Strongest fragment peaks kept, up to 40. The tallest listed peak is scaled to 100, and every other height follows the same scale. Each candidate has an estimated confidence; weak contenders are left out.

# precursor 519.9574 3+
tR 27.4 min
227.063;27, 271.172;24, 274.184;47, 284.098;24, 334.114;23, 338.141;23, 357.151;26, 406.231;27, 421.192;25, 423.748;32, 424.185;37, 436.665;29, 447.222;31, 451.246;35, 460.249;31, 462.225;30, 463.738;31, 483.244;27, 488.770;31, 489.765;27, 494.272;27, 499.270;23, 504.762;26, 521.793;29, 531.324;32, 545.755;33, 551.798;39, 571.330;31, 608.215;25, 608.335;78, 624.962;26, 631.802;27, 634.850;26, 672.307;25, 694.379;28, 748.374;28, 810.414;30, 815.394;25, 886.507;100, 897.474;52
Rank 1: AVTALDTGGAIKGEVR (high)
PTMs: none; Elemental formula: C66H116N20O23; Monoisotopic mass: 1556.8522 Da; Bond coverage: 6 of 15; From protein: peptidoglycan lytic exotransglycosylase (CCNA_03856, A0A0H3CDC9); Location: 349-364; Protein's organism: Caulobacter vibrioides; Order not fixed by the main ion series: A1-V2, T3-A4, D6-T7, G8-K12, G13-E14, V15-R16
Peak labels:
y2 274.184
y4 460.249
y11^2+ 551.798
y12^2+ 608.335
y13-H2O^2+ 634.850
y14^2+ 694.379
y9 886.507

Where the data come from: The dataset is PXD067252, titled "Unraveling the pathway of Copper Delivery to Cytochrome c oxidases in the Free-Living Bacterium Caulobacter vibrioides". Sample: Caulobacter vibrioides NA1000. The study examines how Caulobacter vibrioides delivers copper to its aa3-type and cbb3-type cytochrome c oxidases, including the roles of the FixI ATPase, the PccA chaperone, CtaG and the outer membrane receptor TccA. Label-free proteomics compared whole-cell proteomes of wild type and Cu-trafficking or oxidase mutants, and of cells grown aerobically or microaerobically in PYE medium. Conditions of this sample: strain: NA1000; material: whole cells. Digestion of the proteins employed trypsin. Mass spectrometer used: timsTOF Pro.